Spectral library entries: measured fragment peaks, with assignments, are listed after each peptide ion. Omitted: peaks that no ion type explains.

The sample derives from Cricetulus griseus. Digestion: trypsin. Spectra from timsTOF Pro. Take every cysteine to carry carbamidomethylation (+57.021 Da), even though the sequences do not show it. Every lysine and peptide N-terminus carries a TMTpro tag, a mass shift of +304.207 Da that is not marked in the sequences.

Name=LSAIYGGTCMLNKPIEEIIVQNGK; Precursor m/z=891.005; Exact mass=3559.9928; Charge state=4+
peak_mz,Relative,assignment
136.077,4672,Imm-Y
341.218,718,int IVQ
451.317,601,y1
469.229,1598,int PIEE
508.341,1538,y2
576.363,1037,b3
582.316,606,int PIEEI
622.383,2920,y3
689.450,2996,b4
733.417,1366,y4-NH3
750.442,2994,y4
832.484,480,y5-NH3
849.510,2508,y5
852.510,1065,b5
909.537,1033,b6
962.589,712,y6
1067.601,1112,b8
1990.097,540,a13
2018.107,10000,b13
2228.243,1006,b15
2486.332,1073,b17
//
Confidence: 99%

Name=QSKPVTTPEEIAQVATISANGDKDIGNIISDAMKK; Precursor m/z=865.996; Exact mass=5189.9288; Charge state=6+
peak_mz,Relative,assignment
399.225,1575,int PVTT
451.317,638,y1
877.829,513,y16+++
952.604,2289,b3
1148.724,2236,b5
1249.769,1873,b6
1287.759,1622,y6
1332.808,1526,b7-H2O
1350.802,8898,b7
1400.817,1257,y7
1576.912,2232,b9
1627.953,1008,y9
1684.976,1105,y10
1705.958,10000,b10
1819.040,3002,b11
1890.083,3289,b12
2018.141,1627,b13
2345.418,783,y13
2702.545,2011,y17
2789.555,4615,y18
2902.634,2619,y19
3003.686,3409,y20
3056.714,1202,y21-H2O
3074.727,4615,y21
3173.812,1367,y22
//
Confidence: 99%

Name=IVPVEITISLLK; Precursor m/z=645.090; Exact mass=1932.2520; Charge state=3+
peak_mz,Relative,assignment
305.213,307,tag ion
308.159,358,int PVE-H2O
326.168,687,int PVE
390.301,690,a1
418.297,2301,b1
451.318,3147,y1
489.369,350,a2
517.364,10000,b2
564.401,3457,y2
677.483,759,y3
685.488,1162,a4
713.484,5913,b4
746.507,185,y4-H2O
764.518,3330,y4
814.533,645,a5
842.530,8091,b5
955.605,282,b6
978.651,490,y6
1038.649,1231,b7-H2O
1056.664,1399,b7
//
Confidence: 99%